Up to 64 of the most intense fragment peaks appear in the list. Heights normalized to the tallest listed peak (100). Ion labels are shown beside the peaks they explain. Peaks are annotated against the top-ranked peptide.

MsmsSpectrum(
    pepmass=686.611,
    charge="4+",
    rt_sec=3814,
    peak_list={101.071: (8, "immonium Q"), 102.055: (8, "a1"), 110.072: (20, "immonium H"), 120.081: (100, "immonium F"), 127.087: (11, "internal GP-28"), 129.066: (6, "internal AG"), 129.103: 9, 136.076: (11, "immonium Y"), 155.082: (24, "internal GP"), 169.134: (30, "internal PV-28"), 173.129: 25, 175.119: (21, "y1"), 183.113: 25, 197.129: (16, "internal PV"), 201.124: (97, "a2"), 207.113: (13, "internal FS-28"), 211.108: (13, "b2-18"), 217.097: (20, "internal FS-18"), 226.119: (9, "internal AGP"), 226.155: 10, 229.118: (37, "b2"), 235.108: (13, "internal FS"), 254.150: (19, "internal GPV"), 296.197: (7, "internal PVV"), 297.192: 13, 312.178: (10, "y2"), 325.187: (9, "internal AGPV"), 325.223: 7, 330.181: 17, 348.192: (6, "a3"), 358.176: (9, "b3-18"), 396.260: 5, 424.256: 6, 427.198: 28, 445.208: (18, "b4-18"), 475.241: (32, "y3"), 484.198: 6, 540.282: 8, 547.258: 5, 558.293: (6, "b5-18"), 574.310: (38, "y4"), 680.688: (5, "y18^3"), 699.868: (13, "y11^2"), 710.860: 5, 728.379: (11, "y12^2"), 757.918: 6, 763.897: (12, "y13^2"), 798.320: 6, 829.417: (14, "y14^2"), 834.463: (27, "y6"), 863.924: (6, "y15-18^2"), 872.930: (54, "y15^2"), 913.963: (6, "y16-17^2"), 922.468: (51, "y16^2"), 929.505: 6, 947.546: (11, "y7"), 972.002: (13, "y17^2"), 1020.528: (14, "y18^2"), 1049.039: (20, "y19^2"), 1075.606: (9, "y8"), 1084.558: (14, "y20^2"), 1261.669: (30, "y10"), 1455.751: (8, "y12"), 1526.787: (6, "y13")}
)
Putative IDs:
  EVFSLAGPVVSMAGHGEQLFIVYHR | 99%
Modifications: none | Molecular formula: C126H191N33O34S | Calculated monoisotopic mass: 2742.3952 Da | Order not fixed by the main ion series: E1-V2, F3-L5, G16-E17, F20-I21

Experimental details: Source species: Homo sapiens. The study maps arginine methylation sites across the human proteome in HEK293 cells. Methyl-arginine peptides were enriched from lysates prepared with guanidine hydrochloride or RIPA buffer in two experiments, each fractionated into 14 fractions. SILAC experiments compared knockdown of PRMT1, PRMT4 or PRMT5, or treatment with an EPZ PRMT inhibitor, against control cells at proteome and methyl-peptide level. Recorded for this sample: strain: HEK293; material: cells; fraction: 05. The protein sample was treated with trypsin for digestion. Acquired with HCD fragmentation.